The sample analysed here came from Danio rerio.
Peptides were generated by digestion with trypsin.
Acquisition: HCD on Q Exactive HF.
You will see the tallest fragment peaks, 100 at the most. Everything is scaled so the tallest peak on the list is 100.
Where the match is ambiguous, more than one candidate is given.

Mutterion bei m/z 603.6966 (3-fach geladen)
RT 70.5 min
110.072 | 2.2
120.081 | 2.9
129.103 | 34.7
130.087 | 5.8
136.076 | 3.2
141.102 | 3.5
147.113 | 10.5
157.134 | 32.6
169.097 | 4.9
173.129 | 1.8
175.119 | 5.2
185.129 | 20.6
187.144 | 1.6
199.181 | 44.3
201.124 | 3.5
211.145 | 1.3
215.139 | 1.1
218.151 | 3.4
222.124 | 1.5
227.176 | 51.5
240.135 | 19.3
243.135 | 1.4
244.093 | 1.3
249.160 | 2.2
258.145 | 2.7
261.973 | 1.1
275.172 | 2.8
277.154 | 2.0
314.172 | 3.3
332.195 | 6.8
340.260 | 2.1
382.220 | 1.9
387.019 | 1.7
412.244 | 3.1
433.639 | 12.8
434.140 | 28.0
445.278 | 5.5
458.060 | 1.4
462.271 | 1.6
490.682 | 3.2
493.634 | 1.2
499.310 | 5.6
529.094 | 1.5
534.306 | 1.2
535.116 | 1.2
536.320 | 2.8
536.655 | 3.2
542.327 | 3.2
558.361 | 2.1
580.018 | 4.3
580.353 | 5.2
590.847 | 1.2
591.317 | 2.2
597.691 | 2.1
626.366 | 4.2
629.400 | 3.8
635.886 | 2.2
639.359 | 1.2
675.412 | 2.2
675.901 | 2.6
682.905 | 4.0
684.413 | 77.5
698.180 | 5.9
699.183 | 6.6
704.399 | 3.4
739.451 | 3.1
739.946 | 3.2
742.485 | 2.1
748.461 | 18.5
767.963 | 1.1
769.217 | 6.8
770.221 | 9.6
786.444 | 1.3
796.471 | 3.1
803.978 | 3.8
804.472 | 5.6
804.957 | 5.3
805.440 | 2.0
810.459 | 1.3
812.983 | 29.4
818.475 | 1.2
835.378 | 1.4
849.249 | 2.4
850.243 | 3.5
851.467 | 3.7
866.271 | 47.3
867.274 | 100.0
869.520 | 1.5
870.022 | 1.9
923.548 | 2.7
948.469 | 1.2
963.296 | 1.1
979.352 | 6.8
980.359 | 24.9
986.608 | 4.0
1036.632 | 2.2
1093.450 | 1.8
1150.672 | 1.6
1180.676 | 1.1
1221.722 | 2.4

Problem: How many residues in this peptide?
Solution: Length: 17 residues.

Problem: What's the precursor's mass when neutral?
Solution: Take the m/z, subtract 1.00728, multiply what remains by 3, and you get 1808.068 Da.

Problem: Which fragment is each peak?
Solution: y1 +K = 147.113, y2 +A = 218.151, y3 +G = 275.172, y4 +G = 332.195, y5 +L = 445.278, y6 +I = 558.361, y7 +A = 629.400, y8 +L = 742.485, y10 +PF = 986.608, y12++ +QR = 635.886, y13++ +P = 684.413, y14++ +K = 748.461, y14+++ = 499.310, y15++ +E = 812.983, y15+++ = 542.327, y16++ +L = 869.520, y16+++ = 580.018, b2 +AL = 185.129, b3 +E = 314.172, b7++ = 412.244, b9++ +PF = 534.306, b10++ +L = 590.847, b11++ +A = 626.366, b12++ +I = 682.905, b13++ +L = 739.451, b14++ +G = 767.963, b15++ +G = 796.471, y1-H2O = 129.103, y1-NH3 = 130.087, y2-NH3 = 201.124, y3-NH3 = 258.145, y13-NH3++ = 675.901, y14-NH3++ = 739.946, y15-H2O++ = 803.978, y15-NH3++ = 804.472, a2 = 157.134, prec-H2O+++ = 597.691, int. PQR = 382.220, imm F = 120.081, y16+++ M+1 = 580.353, y16++ M+1 = 870.022

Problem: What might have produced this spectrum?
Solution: ALEKPQRPFLAILGGAK - firm, 99%